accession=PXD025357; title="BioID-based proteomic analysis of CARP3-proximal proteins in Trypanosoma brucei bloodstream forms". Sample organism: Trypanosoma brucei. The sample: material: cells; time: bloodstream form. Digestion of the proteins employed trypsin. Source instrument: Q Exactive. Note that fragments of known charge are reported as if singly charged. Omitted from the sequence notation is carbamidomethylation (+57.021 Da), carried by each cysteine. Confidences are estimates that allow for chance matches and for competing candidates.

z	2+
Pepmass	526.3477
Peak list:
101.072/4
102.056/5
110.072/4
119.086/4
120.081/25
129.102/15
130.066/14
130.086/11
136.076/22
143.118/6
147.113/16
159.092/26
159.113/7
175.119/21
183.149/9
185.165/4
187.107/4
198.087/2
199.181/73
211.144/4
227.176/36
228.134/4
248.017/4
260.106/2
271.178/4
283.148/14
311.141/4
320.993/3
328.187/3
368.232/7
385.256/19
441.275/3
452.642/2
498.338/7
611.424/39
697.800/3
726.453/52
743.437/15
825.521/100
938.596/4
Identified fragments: 175.12 is y1; 385.26 is y3; 498.34 is y4; 611.42 is y5; 726.45 is y6; 825.52 is y7; 938.60 is y8; 227.18 is b2; 441.28 is b4; 271.18 is y2-NH3; 368.23 is y3-NH3; 199.18 is a2; 183.15 is internal IP-CO; 211.14 is internal IP; 328.19 is internal IVD
Match: IIVDIIPLR (firm)
PTMs: none
Molecular formula: C50H90N12O12
Calculated mass: 1050.6801 Da
Error: +0.7 ppm
Matched intensity: 63%
Bonds covered: 7 of 8
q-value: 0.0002
Taxon: Trypanosoma brucei
Order taken from the database: P7-L8